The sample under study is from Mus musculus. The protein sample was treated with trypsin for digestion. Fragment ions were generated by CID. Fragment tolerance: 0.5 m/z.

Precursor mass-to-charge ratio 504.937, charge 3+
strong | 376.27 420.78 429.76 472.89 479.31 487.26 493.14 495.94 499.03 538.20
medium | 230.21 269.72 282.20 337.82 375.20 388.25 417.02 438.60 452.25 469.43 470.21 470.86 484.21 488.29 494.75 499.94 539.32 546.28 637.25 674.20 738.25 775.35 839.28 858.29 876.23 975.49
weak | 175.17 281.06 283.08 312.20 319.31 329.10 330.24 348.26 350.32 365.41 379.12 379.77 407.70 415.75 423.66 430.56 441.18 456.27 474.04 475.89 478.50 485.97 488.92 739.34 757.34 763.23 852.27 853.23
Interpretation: (+229.16)-TSQQTTVPEHR [confident]
Explained intensity: 45% | Backbone bonds with an ion: 8 of 10 | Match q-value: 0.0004 | Source protein: Predicted gene, 19410 (Gm19410, A0A140LJC7) | Taxon: Mus musculus | Precursor neutral mass: 1511.789 Da | Order not fixed by the main ion series: T1-Q3
Identified fragments: y1 175.17; y2 312.20; y3 441.18; y4 538.20; y4^2 269.72; y5 637.25; y5^2 319.31; y6 738.25; y7 839.28; y8^2 484.21; b3 546.28; b4 674.20; b4^2 337.82; b5 775.35; b5^2 388.25; b7 975.49; b6-18 858.29; b6-18^2 429.76; b7-18^2 479.31; p-18^3 499.03; y4 iso1 539.32; y6 iso1 739.34